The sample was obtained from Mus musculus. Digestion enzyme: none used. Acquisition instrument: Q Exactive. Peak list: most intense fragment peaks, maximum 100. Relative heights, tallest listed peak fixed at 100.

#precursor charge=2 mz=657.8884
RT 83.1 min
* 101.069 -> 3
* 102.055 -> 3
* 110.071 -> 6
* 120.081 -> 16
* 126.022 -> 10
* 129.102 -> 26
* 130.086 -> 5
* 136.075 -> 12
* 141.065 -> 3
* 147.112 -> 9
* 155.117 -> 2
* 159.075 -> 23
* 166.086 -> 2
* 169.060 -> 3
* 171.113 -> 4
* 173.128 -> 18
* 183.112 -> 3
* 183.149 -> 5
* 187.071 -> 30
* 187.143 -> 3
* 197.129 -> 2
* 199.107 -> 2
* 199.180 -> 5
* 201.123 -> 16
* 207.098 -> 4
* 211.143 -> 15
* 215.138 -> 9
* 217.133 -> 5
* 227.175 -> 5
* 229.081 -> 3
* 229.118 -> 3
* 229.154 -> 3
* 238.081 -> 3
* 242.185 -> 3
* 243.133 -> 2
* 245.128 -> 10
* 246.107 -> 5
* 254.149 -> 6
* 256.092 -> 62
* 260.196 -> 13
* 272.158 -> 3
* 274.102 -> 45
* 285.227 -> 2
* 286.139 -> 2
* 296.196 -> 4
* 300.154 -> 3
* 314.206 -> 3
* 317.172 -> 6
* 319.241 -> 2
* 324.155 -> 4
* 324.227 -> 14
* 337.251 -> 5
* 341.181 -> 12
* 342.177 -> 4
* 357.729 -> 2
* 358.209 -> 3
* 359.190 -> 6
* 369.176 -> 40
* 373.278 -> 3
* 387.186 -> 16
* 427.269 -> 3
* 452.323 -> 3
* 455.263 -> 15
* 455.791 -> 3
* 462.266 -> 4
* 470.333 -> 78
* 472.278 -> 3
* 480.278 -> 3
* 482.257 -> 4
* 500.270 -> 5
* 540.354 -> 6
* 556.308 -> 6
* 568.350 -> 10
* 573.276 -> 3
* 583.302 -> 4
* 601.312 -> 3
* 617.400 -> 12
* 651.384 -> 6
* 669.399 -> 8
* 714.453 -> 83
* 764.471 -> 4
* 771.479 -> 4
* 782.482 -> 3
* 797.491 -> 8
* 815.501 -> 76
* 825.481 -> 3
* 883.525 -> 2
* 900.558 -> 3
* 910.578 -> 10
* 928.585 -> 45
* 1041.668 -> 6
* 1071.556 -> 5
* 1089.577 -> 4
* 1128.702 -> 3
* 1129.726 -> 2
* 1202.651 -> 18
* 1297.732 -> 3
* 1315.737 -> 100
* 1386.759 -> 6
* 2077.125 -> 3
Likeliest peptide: DASLLTPFPLLK, confident, 99%
Chemical formula: C63H103N13O17
Calculated mass: 1313.7595 Da
Error: +2.1 ppm
Explained intensity: 73%
Precursor neutral mass: 1313.762 Da
Residues the ladder does not order: D1-A2
Annotation:
120.081 → immonium F
129.102 → y1-18
130.086 → y1-17
147.112 → y1
159.075 → a2
169.060 → b2-18
171.113 → TP-28 internal
173.128 → SL-28 internal
183.112 → SL-18 internal
183.149 → PL-28 internal
187.071 → b2
187.143 → LT-28 internal
197.129 → LT-18 internal
199.107 → TP internal
199.180 → LL-28 internal
201.123 → SL internal
211.143 → PL internal
215.138 → LT internal
217.133 → PF-28 internal
227.175 → LL internal
242.185 → y2-18
245.128 → PF internal
246.107 → a3
254.149 → ASL-18 internal
256.092 → b3-18
260.196 → y2
272.158 → ASL internal
274.102 → b3
296.196 → SLL-18 internal
314.206 → SLL internal
324.227 → PLL internal
357.729 → y6^2+
358.209 → FPL internal
359.190 → a4
369.176 → b4-18
373.278 → y3
387.186 → b4
452.323 → y4-18
455.263 → PFPL internal
455.791 → y8-18^2+
470.333 → y4
472.278 → a5
482.257 → b5-18
500.270 → b5
568.350 → PFPLL internal
583.302 → b6-18
601.312 → b6
617.400 → y5
714.453 → y6
797.491 → y7-18
815.501 → y7
910.578 → y8-18
928.585 → y8
1041.668 → y9
1128.702 → y10